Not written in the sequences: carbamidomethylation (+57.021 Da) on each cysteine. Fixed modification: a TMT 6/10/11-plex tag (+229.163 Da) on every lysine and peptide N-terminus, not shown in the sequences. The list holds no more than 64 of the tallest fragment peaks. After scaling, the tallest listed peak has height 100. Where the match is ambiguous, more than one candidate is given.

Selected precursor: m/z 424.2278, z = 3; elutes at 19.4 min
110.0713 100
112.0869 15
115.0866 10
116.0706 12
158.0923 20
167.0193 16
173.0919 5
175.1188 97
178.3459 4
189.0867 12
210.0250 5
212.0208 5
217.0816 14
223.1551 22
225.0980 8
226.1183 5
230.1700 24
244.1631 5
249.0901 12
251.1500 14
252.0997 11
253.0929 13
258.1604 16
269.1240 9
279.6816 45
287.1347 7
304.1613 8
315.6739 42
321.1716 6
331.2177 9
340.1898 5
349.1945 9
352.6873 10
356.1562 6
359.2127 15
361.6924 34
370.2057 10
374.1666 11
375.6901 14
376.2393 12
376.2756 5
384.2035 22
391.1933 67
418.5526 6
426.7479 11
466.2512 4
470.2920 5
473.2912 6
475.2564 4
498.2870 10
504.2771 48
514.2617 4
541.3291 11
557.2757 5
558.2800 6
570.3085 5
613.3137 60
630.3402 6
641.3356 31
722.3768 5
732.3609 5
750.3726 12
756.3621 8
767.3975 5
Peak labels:
  175.12 y1
  304.16 y2
  391.19 y3
  504.28 y4
  641.34 y5
  321.17 y5(2+)
  756.36 y6
  359.21 b1
  258.16 b2(2+)
  630.34 b3
  315.67 b3(2+)
  767.40 b4
  384.20 b4(2+)
  158.09 y1-NH3
  287.13 y2-NH3
  374.17 y3-NH3
  498.29 b2-NH3
  613.31 b3-NH3
  750.37 b4-NH3
  375.69 b4-NH3(2+)
  475.26 b6-H2O(2+)
  331.22 a1
  418.55 prec-NH3(3+)
  189.09 int SE-CO
  217.08 int SE
  223.16 int HI-CO
  225.10 int DH-CO
  251.15 int HI
  253.09 int DH
  110.07 immonium H
  112.09 immonium R-NH3
  230.17 intact tag
Candidates, best first:
- ERDHISER | confident
PTMs: only the fixed ones | Calculated mass: 1269.6629 Da | Mass error: -1.0 ppm | Protein's organism: Homo sapiens | Observed mass: 1269.662 Da

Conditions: Species listed for the study: Homo sapiens and Mus musculus. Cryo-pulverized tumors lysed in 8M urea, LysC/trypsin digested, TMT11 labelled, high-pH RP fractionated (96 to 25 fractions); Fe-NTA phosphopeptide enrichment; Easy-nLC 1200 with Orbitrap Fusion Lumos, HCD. Sample details: material: patient-derived xenograft tumor; clinical group: ER-positive breast cancer; fraction: 04. The protein sample was treated with trypsin for digestion. The fragments were produced by HCD.